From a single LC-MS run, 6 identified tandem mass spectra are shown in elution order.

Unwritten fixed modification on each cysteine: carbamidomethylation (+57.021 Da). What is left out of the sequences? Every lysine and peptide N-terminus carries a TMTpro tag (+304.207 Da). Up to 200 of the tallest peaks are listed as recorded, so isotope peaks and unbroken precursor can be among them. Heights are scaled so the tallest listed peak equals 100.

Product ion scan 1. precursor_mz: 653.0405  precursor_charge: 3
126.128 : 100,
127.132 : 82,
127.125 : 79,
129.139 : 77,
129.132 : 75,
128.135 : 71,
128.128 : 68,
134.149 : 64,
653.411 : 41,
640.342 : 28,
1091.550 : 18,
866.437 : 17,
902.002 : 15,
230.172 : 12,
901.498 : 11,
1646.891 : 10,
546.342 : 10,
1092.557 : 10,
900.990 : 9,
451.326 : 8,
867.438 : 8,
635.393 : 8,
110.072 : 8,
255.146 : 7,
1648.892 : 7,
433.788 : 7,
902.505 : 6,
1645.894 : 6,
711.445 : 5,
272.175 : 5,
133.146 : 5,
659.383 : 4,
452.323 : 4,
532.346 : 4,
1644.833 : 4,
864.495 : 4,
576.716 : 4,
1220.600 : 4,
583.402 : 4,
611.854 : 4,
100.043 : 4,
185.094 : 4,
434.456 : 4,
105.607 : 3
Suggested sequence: KEPQPEPSPSPR
Estimated confidence: 90%
Next best: none close
Modifications: only the fixed ones
Molecular formula: C74[13C]14H143N19[15N]4O26
Order not fixed by the main ion series: P3-Q4, P5-E6, P7-S10, P11-R12
Ions assigned:
m/z 272.175: y2
m/z 640.342: y6
m/z 866.437: y8
m/z 1091.550: y10
m/z 1220.600: y11
m/z 433.788: b2²⁺
m/z 546.342: b4²⁺
m/z 659.383: b6²⁺
m/z 255.146: y2-NH3
m/z 185.094: int(PS)
m/z 126.128: reporter ion
m/z 127.125: reporter ion
m/z 127.132: reporter ion
m/z 128.128: reporter ion
m/z 128.135: reporter ion
m/z 129.132: reporter ion
m/z 129.139: reporter ion
m/z 133.146: reporter ion
m/z 134.149: reporter ion
m/z 867.438: y8 iso1
m/z 1092.557: y10 iso1

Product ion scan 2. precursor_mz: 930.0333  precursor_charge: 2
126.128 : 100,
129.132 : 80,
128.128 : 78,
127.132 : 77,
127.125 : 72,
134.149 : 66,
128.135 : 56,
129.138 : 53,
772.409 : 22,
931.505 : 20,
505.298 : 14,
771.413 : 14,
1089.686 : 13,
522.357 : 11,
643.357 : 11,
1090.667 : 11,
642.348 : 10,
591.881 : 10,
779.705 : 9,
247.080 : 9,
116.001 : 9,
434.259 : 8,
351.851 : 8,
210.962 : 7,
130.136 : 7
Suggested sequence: EAHEPLAVADAK
Estimated confidence: 90%
Next best: none close
Modifications: only the fixed ones
Molecular formula: C70[13C]14H137N17[15N]4O25
Order not fixed by the main ion series: E4-D10, A11-K12
Ions assigned:
m/z 522.357: y2
m/z 434.259: b1
m/z 505.298: b2
m/z 642.348: b3
m/z 126.128: reporter ion
m/z 127.125: reporter ion
m/z 127.132: reporter ion
m/z 128.128: reporter ion
m/z 128.135: reporter ion
m/z 129.132: reporter ion
m/z 129.138: reporter ion
m/z 130.136: reporter ion
m/z 134.149: reporter ion

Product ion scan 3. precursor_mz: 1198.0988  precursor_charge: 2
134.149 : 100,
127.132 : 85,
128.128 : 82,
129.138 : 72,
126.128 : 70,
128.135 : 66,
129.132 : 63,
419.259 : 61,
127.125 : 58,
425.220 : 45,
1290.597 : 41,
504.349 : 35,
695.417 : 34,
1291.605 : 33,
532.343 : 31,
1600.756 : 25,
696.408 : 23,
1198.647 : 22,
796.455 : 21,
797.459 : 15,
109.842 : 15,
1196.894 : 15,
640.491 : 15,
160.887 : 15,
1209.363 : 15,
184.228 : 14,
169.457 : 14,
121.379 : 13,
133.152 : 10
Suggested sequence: NIYTPPDSSTSFIQDYSR
Estimated confidence: 90%
Next best: none close
Modifications: only the fixed ones
Molecular formula: C100[13C]7H160N24[15N]2O36
Order not fixed by the main ion series: Y3-T4, P5-D7, S8-D15, Y16-R18
Ions assigned:
m/z 425.220: y3
m/z 1290.597: y11
m/z 419.259: b1
m/z 532.343: b2
m/z 796.455: b4
m/z 504.349: a2
m/z 126.128: reporter ion
m/z 127.125: reporter ion
m/z 127.132: reporter ion
m/z 128.128: reporter ion
m/z 128.135: reporter ion
m/z 129.132: reporter ion
m/z 129.138: reporter ion
m/z 133.152: reporter ion
m/z 134.149: reporter ion
m/z 797.459: b4 iso1
m/z 1291.605: y11 iso1

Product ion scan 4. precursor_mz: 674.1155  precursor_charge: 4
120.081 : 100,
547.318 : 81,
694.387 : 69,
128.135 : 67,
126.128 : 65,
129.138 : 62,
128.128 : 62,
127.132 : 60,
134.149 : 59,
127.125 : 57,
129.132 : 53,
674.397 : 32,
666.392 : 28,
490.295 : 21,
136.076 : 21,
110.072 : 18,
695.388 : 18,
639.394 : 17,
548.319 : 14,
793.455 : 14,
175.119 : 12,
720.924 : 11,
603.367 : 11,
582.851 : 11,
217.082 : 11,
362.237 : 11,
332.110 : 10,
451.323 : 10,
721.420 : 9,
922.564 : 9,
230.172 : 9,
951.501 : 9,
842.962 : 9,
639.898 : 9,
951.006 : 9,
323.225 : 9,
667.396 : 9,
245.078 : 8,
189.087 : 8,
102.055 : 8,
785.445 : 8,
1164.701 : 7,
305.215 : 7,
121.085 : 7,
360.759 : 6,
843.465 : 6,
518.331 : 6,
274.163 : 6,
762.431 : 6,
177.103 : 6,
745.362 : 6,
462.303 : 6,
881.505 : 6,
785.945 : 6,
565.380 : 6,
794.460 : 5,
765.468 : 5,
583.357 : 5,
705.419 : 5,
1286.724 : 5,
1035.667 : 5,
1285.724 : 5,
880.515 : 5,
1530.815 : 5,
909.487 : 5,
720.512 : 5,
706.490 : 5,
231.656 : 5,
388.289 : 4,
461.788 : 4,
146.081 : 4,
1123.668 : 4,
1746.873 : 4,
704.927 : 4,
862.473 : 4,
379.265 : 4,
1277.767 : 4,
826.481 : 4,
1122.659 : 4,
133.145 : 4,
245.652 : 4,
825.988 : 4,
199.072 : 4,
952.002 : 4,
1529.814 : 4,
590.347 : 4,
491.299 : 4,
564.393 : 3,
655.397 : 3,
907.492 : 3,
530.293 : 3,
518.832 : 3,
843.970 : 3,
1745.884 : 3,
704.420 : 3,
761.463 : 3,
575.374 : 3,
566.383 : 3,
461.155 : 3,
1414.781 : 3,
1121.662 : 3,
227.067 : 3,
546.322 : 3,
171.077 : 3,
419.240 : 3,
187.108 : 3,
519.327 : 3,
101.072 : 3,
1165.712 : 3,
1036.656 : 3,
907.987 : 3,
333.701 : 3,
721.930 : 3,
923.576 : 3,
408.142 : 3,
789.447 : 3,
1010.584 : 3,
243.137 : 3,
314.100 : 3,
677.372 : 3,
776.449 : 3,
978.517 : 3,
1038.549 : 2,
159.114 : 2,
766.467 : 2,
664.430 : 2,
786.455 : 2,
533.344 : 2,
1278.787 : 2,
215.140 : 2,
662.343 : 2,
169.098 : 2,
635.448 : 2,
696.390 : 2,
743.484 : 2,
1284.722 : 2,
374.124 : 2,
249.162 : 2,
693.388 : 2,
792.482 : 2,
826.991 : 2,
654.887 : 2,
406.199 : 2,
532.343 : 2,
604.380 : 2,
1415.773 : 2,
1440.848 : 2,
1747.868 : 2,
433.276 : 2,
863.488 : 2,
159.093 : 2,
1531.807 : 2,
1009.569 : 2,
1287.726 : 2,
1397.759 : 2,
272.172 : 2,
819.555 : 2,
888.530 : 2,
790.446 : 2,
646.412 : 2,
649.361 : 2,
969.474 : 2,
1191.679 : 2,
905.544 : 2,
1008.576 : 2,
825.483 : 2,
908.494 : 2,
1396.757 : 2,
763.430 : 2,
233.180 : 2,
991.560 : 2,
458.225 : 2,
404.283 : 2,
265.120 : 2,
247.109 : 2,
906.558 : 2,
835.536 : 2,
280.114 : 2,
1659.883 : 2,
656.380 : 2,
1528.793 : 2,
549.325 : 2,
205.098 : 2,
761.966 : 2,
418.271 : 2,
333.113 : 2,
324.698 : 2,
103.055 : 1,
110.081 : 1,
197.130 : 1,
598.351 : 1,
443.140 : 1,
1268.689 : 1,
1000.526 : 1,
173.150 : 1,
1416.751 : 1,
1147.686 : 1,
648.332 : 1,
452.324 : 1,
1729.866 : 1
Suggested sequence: GQGFVSEDEYLEISDIKR
Estimated confidence: 99%
Next best: none close
Modifications: only the fixed ones
Molecular formula: C107[13C]14H191N25[15N]4O39
Order not fixed by the main ion series: I16-K17
Ions assigned:
m/z 175.119: y1
m/z 720.512: y3
m/z 360.759: y3²⁺
m/z 835.536: y4
m/z 418.271: y4²⁺
m/z 922.564: y5
m/z 461.788: y5²⁺
m/z 518.331: y6²⁺
m/z 1164.701: y7
m/z 582.851: y7²⁺
m/z 1277.767: y8
m/z 639.394: y8²⁺
m/z 1440.848: y9
m/z 720.924: y9²⁺
m/z 785.445: y10²⁺
m/z 842.962: y11²⁺
m/z 907.492: y12²⁺
m/z 951.006: y13²⁺
m/z 1000.526: y14²⁺
m/z 362.237: b1
m/z 490.295: b2
m/z 547.318: b3
m/z 694.387: b4
m/z 793.455: b5
m/z 905.544: y5-NH3
m/z 776.449: y10-H2O²⁺
m/z 530.293: b3-NH3
m/z 862.473: b6-H2O
m/z 462.303: a2
m/z 519.327: a3
m/z 666.392: a4
m/z 159.114: int(VS-CO)
m/z 169.098: int(VS-H2O)
m/z 177.103: int(GF-CO)
m/z 187.108: int(VS)
m/z 189.087: int(SE-CO)
m/z 199.072: int(SE-H2O)
m/z 205.098: int(GF)
m/z 215.140: int(LE-CO)
m/z 217.082: int(SE)
m/z 227.067: int(ED-H2O)
m/z 243.137: int(LE)
m/z 245.078: int(ED)
m/z 314.100: int(SED-H2O)
m/z 332.110: int(SED)
m/z 374.124: int(EDE)
m/z 406.199: int(EYL)
m/z 408.142: int(DEY)
m/z 461.155: int(SEDE)
m/z 101.072: imm(Q)
m/z 102.055: imm(E)
m/z 120.081: imm(F)
m/z 136.076: imm(Y)
m/z 305.215: whole tag
m/z 126.128: reporter ion
m/z 127.125: reporter ion
m/z 127.132: reporter ion
m/z 128.128: reporter ion
m/z 128.135: reporter ion
m/z 129.132: reporter ion
m/z 129.138: reporter ion
m/z 133.145: reporter ion
m/z 134.149: reporter ion
m/z 121.085: imm(F) iso1
m/z 333.113: int(SED) iso1
m/z 491.299: b2 iso1
m/z 518.832: y6²⁺ iso1
m/z 548.319: b3 iso1
m/z 549.325: b3 iso2
m/z 583.357: y7²⁺ iso1
m/z 639.898: y8²⁺ iso1
m/z 667.396: a4 iso1
m/z 695.388: b4 iso1
m/z 696.390: b4 iso2
m/z 721.420: y9²⁺ iso1
m/z 785.945: y10²⁺ iso1
m/z 794.460: b5 iso1
m/z 843.465: y11²⁺ iso1
m/z 843.970: y11²⁺ iso2
m/z 907.987: y12²⁺ iso1
m/z 908.494: y12²⁺ iso2
m/z 951.501: y13²⁺ iso1
m/z 952.002: y13²⁺ iso2
m/z 1165.712: y7 iso1

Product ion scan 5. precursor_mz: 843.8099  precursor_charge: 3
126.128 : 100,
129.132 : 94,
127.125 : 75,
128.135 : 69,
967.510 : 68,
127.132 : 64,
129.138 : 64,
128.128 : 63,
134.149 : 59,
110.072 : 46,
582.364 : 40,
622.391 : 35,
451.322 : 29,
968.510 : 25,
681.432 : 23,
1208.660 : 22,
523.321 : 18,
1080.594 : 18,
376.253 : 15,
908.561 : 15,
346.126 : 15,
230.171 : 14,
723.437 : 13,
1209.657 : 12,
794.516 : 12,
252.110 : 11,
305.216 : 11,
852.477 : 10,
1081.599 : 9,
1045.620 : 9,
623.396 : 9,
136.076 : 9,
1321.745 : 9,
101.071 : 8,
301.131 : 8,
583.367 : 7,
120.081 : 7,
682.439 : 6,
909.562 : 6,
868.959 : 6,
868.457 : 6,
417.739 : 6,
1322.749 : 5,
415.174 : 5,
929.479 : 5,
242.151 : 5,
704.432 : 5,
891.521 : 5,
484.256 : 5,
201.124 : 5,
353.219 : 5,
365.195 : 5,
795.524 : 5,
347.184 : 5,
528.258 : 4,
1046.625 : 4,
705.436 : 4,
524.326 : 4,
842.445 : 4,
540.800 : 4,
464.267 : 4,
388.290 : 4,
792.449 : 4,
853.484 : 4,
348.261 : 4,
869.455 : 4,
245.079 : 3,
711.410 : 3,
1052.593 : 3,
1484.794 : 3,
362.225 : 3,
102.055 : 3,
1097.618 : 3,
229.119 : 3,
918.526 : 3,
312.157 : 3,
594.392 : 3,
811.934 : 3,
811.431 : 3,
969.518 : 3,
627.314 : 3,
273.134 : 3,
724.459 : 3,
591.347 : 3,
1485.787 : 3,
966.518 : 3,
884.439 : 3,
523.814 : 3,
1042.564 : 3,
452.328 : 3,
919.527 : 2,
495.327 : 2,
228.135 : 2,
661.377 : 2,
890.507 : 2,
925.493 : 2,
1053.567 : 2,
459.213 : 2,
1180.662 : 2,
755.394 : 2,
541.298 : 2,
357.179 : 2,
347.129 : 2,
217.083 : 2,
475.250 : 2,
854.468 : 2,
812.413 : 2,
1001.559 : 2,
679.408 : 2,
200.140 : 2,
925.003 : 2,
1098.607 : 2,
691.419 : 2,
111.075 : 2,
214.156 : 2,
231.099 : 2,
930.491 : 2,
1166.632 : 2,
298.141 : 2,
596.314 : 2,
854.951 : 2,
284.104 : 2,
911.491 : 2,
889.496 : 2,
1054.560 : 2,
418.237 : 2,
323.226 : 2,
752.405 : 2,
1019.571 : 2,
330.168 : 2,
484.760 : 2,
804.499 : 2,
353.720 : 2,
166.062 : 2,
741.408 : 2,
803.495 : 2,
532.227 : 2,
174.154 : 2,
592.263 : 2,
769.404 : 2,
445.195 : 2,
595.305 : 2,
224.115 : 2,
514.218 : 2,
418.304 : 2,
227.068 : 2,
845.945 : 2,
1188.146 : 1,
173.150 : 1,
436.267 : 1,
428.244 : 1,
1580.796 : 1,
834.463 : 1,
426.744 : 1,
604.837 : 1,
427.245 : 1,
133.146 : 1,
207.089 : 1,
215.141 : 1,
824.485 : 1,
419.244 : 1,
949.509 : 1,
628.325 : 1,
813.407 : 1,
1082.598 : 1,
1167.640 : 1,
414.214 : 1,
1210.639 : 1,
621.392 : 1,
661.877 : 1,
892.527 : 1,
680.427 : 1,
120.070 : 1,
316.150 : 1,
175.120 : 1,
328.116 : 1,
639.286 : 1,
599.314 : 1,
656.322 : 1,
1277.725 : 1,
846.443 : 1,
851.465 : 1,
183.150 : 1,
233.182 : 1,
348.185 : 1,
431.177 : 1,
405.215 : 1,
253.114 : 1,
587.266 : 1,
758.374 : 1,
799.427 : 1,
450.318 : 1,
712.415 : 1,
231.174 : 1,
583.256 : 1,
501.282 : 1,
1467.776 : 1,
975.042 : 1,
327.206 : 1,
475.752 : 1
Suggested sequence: AFVTEDIQLYHNLVMK
Estimated confidence: 99%
Next best: none close
Modifications: only the fixed ones
Molecular formula: C104[13C]14H187N23[15N]4O31S
Order not fixed by the main ion series: none
Ions assigned:
m/z 451.322: y1
m/z 582.364: y2
m/z 681.432: y3
m/z 794.516: y4
m/z 908.561: y5
m/z 1045.620: y6
m/z 376.253: b1
m/z 523.321: b2
m/z 622.391: b3
m/z 723.437: b4
m/z 852.477: b5
m/z 967.510: b6
m/z 1080.594: b7
m/z 1208.660: b8
m/z 1321.745: b9
m/z 1484.794: b10
m/z 811.431: b11²⁺
m/z 868.457: b12²⁺
m/z 925.003: b13²⁺
m/z 1467.776: b10-NH3
m/z 348.261: a1
m/z 495.327: a2
m/z 594.392: a3
m/z 824.485: a5
m/z 1052.593: a7
m/z 1180.662: a8
m/z 200.140: int(NL-CO)
m/z 201.124: int(VT)
m/z 214.156: int(IQ-CO)
m/z 217.083: int(ED-CO)
m/z 224.115: int(HN-CO)
m/z 227.068: int(ED-H2O)
m/z 228.135: int(NL)
m/z 229.119: int(DI)
m/z 231.099: int(TE)
m/z 242.151: int(IQ)
m/z 245.079: int(ED)
m/z 252.110: int(HN)
m/z 273.134: int(YH-CO)
m/z 301.131: int(YH)
m/z 312.157: int(VTE-H2O)
m/z 327.206: int(NLV)
m/z 328.116: int(TED-H2O)
m/z 330.168: int(VTE)
m/z 346.126: int(TED)
m/z 357.179: int(DIQ)
m/z 365.195: int(HNL)
m/z 405.215: int(QLY)
m/z 414.214: int(LYH)
m/z 415.174: int(YHN)
m/z 445.195: int(VTED)
m/z 459.213: int(TEDI)
m/z 464.267: int(HNLV)
m/z 528.258: int(LYHN)
m/z 101.071: imm(Q)
m/z 102.055: imm(E)
m/z 110.072: imm(H)
m/z 120.081: imm(F)
m/z 136.076: imm(Y)
m/z 305.216: whole tag
m/z 126.128: reporter ion
m/z 127.125: reporter ion
m/z 127.132: reporter ion
m/z 128.128: reporter ion
m/z 128.135: reporter ion
m/z 129.132: reporter ion
m/z 129.138: reporter ion
m/z 133.146: reporter ion
m/z 134.149: reporter ion
m/z 111.075: imm(H) iso1
m/z 253.114: int(HN) iso1
m/z 347.129: int(TED) iso1
m/z 452.328: y1 iso1
m/z 524.326: b2 iso1
m/z 583.367: y2 iso1
m/z 623.396: b3 iso1
m/z 682.439: y3 iso1
m/z 795.524: y4 iso1
m/z 811.934: b11²⁺ iso1
m/z 853.484: b5 iso1
m/z 868.959: b12²⁺ iso1
m/z 869.455: b12²⁺ iso2
m/z 909.562: y5 iso1
m/z 968.510: b6 iso1
m/z 969.518: b6 iso2
m/z 1046.625: y6 iso1
m/z 1081.599: b7 iso1
m/z 1082.598: b7 iso2
m/z 1209.657: b8 iso1
m/z 1322.749: b9 iso1
m/z 1485.787: b10 iso1

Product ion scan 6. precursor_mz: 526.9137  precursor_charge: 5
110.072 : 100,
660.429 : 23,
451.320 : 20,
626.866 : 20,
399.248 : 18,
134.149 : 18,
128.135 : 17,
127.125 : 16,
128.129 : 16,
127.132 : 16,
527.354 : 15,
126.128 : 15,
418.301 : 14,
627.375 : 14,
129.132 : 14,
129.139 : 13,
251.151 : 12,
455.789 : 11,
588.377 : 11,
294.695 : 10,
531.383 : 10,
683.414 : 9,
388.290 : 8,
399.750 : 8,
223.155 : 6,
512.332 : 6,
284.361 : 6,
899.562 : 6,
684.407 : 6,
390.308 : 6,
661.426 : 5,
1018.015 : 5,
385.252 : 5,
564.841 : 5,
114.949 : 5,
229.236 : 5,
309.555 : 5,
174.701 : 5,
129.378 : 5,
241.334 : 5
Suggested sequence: ILEHLLNDLHLAEVQHK
Estimated confidence: 99%
Next best: none close
Modifications: only the fixed ones
Molecular formula: C107[13C]14H198N28[15N]4O32
Order not fixed by the main ion series: N7-D8, L11-Q15
Ions assigned:
m/z 451.320: y1
m/z 588.377: y2
m/z 294.695: y2²⁺
m/z 564.841: y7²⁺
m/z 418.301: b1
m/z 531.383: b2
m/z 660.429: b3
m/z 399.248: b4²⁺
m/z 455.789: b5²⁺
m/z 512.332: b6²⁺
m/z 626.866: b8²⁺
m/z 683.414: b9²⁺
m/z 390.308: a1
m/z 223.155: int(HL-CO)
m/z 251.151: int(HL)
m/z 110.072: imm(H)
m/z 126.128: reporter ion
m/z 127.125: reporter ion
m/z 127.132: reporter ion
m/z 128.129: reporter ion
m/z 128.135: reporter ion
m/z 129.132: reporter ion
m/z 129.139: reporter ion
m/z 134.149: reporter ion
m/z 399.750: b4²⁺ iso1

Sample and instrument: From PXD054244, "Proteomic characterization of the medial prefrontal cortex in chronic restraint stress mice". The sample analysed here came from Mus musculus. Sample conditions: material: medial prefrontal cortex. Digest: trypsin. MS instrument: Orbitrap Fusion Lumos.